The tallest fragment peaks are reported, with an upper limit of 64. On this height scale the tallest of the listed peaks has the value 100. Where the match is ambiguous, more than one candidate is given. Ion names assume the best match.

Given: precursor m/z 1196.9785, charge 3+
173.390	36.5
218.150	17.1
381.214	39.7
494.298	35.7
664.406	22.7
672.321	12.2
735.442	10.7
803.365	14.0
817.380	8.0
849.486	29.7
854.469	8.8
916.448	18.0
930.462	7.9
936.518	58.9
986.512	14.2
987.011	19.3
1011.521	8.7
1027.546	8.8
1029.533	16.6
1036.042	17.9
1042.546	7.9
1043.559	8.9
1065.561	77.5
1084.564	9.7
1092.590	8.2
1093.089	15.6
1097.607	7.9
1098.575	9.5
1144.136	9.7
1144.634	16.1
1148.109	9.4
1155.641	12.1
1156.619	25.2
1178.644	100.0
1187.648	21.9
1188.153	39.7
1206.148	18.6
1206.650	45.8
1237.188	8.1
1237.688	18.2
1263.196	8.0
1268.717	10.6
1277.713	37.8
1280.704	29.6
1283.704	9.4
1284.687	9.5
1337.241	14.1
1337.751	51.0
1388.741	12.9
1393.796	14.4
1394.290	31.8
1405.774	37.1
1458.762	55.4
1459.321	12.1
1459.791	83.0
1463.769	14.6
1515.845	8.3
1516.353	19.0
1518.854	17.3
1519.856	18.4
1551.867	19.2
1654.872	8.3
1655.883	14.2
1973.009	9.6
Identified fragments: 218.150 = y_2 | 381.214 = y_3 | 494.298 = y_4 | 664.406 = y_6 | 672.321 = b_7 | 735.442 = y_7 | 803.365 = b_8 | 849.486 = y_8 | 916.448 = b_9 | 936.518 = y_9 | 986.512 = b_19^2 | 987.011 = b_19^2+i | 1011.521 = b_10-18 | 1029.533 = b_10 | 1036.042 = b_20^2 | 1065.561 = y_10 | 1092.590 = b_21^2 | 1093.089 = b_21^2+i | 1144.136 = y_21^2 | 1144.634 = y_21^2+i | 1148.109 = b_22-17^2 | 1156.619 = b_22^2 | 1178.644 = y_11 | 1187.648 = y_22^2 | 1188.153 = y_22^2+i | 1206.148 = b_23^2 | 1206.650 = b_23^2+i | 1237.188 = y_23^2 | 1237.688 = y_23^2+i | 1277.713 = y_12 | 1280.704 = y_24^2 | 1337.241 = y_25^2 | 1388.741 = y_13-17 | 1393.796 = y_26^2 | 1394.290 = y_26^2+i | 1405.774 = y_13 | 1458.762 = b_14 | 1459.321 = y_27^2 | 1515.845 = y_28^2 | 1516.353 = y_28^2+i | 1518.854 = y_14 | 1519.856 = y_14+i | 1654.872 = b_16 | 1655.883 = b_16+i
Putative IDs:
1. VDDGTALMLLSVSRPVSTEVIQVLESNAGIIYAK (99%)
Error: +0.5 ppm
Intensity explained: 76%
Backbone bonds with an ion: 23 of 33
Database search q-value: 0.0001
Protein: D-3-phosphoglycerate dehydrogenase (serA, A0A0D8FW32)
Measured neutral mass: 3587.914 Da

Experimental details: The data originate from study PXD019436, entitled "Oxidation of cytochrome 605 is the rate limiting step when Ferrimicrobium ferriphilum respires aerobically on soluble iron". Biological source: Ferrimicrobium acidiphilum DSM 19497. The sample: run type: fraction series; strain: DSM 19497; material: cells; fraction: basic reverse phase fraction 05. The digestion used trypsin. Fragmentation by HCD; spectra measured on Orbitrap Fusion.